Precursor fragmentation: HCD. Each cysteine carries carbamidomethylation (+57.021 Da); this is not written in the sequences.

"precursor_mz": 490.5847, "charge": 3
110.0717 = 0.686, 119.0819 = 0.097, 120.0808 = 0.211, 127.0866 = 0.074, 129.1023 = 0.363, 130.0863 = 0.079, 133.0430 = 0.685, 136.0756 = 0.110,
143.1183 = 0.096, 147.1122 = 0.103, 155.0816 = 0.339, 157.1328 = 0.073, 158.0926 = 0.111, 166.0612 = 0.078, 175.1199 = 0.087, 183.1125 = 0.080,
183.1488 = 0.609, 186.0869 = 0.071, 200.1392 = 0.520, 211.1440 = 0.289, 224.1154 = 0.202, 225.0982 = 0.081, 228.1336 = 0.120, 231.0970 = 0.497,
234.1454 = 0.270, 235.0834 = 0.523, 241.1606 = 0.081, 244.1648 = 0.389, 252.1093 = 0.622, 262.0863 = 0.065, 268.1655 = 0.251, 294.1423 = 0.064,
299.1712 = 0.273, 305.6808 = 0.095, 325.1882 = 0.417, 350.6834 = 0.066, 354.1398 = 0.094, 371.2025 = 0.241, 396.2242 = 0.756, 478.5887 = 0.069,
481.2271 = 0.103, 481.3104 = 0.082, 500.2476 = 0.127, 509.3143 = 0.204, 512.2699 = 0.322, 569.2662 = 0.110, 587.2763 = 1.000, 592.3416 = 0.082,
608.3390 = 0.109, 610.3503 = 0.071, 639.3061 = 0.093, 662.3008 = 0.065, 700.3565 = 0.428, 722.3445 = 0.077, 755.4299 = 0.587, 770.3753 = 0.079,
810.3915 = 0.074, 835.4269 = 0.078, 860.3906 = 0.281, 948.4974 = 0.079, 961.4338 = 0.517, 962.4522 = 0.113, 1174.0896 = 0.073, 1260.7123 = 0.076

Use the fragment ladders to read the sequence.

The precursor at m/z 490.5847 with charge 3+ has a neutral mass of 1468.732 Da.

y series (read from the C-terminus; start 19.018, water plus a proton):
y1 147.1122: +128.0944 = K
y2 234.1454: +87.0332 = S
y3 371.2025: +137.0571 = H
y4 500.2476: +129.0451 = E
y5 587.2763: +87.0287 = S
y6 700.3565: +113.0802 = L/I
y7 860.3906: +160.0341 = C(+57.02)
y8 961.4338: +101.0432 = T
From the final y ion to the full peptide (MH+): 508.31 = a gap that this step does not resolve

b series, read from the N-terminus, beginning at a proton (1.007):
b2 211.1440: +210.1367 = a gap, perhaps L/I + P
b3 325.1882: +114.0442 = N
b4 396.2242: +71.0360 = A
b5 509.3143: +113.0901 = L/I
b6 610.3503: +101.0360 = T
b7 770.3753: +160.0250 = C(+57.02)

Combined: <210.1367>NALTCLSEHSK. These steps give only the mass of each gap. L is written for L/I.

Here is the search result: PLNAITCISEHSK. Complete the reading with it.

210.1367: PL, 210.137 by calculation
Whole peptide: calculated 1468.734 Da, measured 1468.732.

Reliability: 99%
Explained peaks: H immonium at 110.0717; y1-H2O at 129.1023; y1-NH3 at 130.0863; C(cam) immonium at 133.0430; y1 at 147.1122; internal-NA-CO at 158.0926; a2 at 183.1488; internal-NA at 186.0869; internal-LN-CO at 200.1392; b2 at 211.1440; internal-HS at 225.0982; internal-LN at 228.1336; y2 at 234.1454; internal-TC at 262.0863; y5 2+ at 294.1423; internal-LNA at 299.1712; b3 at 325.1882; y6 2+ at 350.6834; internal-SEH at 354.1398; y3 at 371.2025; b4 at 396.2242; y8 2+ at 481.2271; a5 at 481.3104; y4 at 500.2476; b5 at 509.3143; y5-H2O at 569.2662; y5 at 587.2763; b6-H2O at 592.3416; b6 at 610.3503; y6 at 700.3565; b7 at 770.3753; y7 at 860.3906; y8 at 961.4338